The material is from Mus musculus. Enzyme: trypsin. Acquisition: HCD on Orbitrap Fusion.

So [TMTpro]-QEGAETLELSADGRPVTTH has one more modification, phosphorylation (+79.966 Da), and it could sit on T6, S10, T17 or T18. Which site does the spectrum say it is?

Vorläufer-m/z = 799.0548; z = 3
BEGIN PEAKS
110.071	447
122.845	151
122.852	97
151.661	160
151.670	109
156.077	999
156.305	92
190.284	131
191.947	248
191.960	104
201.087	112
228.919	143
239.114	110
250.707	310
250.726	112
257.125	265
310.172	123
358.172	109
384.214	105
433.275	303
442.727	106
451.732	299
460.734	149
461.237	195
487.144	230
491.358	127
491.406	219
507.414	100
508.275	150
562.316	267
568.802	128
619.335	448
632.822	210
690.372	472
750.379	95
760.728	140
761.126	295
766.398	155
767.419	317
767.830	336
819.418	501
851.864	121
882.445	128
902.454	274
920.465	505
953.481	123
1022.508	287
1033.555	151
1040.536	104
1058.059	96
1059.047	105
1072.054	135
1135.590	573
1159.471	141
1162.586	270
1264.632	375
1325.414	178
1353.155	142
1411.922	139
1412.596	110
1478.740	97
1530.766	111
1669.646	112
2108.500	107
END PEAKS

The modification resides on S10; written in full, [TMTpro]-QEGAETLELS[Phospho]ADGRPVTTH. When tested against b6+ at 920.465, b7+ at 1033.555 and b8+ at 1162.586, the placement at S10 holds and the placement at T6 does not. Judged by y7+ at 767.419, y8+ at 882.445 and y9+ at 953.481, the fit is to S10 and not to T17. S10 accounts for y2+ at 257.125, y7+ at 767.419 and y8+ at 882.445, which T18 cannot do.

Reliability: 0.99
Matched peaks: y1+ = 156.077, y2+ = 257.125, y3+ = 358.172, y7+ = 767.419, y7++ = 384.214, y8+ = 882.445, y9+ = 953.481, b1+ = 433.275, b2+ = 562.316, b3+ = 619.335, b4+ = 690.372, b5+ = 819.418, b6+ = 920.465, b7+ = 1033.555, b8+ = 1162.586, y2-H2O+ = 239.114, y10-H3PO4+ = 1022.508, y11-H3PO4+ = 1135.590, y12-H3PO4+ = 1264.632, y12-H3PO4++ = 632.822, b6-H2O+ = 902.454, b12-H3PO4+ = 1530.766, parent-H3PO4+++ = 766.398, AE internal = 201.087, Imm-H = 110.071